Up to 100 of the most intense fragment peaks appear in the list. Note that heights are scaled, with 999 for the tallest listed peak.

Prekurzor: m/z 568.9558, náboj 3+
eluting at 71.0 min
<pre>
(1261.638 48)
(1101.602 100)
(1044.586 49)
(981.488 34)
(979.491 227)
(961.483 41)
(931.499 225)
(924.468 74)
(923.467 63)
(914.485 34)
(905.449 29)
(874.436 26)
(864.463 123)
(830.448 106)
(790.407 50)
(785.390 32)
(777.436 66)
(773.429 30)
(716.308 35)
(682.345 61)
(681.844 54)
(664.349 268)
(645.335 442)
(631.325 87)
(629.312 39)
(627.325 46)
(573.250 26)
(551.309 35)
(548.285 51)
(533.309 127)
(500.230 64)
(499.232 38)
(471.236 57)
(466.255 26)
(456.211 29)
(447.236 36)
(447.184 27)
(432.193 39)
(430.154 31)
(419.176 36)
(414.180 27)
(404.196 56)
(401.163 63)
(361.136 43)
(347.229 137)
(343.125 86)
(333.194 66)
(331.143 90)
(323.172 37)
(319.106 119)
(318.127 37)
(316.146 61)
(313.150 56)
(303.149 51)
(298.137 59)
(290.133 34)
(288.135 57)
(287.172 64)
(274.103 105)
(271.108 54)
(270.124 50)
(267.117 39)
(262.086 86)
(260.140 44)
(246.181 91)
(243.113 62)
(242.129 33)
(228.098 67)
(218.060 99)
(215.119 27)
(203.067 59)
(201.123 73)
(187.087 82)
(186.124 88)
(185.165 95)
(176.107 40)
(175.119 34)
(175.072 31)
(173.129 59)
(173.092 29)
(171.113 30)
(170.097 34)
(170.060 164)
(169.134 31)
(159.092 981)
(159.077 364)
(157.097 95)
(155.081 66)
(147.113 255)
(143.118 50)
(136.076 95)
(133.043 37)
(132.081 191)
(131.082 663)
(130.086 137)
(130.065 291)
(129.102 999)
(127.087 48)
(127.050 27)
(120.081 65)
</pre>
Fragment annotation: y1 147.113, y2 333.194, y3 447.236, y4 548.285, y5 645.335, y5++ 323.172, y6 773.429, y7 830.448, y8 931.499, y8++ 466.255, y9 1044.586, y10 1101.602, y10++ 551.309, y11 1261.638, y11++ 631.325, y12++ 681.844, b2 157.097, y1-NH3 130.086, y5-H2O 627.325, y8-NH3 914.485, a2 129.102, TGK internal 287.172, PTN internal 313.150, TC(+57.02)G internal 319.106, C(+57.02)GI internal 331.143, TC(+57.02)GI internal 432.193, PTNW internal 499.232, C(cam) immonium 133.043, W immonium 159.092, y12++ iso1 682.345
Potential peptides:
* GVWTC(+57.02)GITGKPTNWK: 99%
Mass error: +0.1 ppm | Bond coverage: 13 of 14 | Measured neutral mass: 1703.846 Da

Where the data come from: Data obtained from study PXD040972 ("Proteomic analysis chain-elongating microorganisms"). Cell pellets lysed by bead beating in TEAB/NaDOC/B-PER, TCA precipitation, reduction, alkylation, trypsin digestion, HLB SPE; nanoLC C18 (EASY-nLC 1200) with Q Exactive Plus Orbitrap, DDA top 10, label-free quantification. Experimental condition: organism: Clostridium kluyveri-dominated enrichment culture; material: cell pellet; medium: mineral medium. The digesting enzyme was trypsin. Ion dissociation was performed by HCD.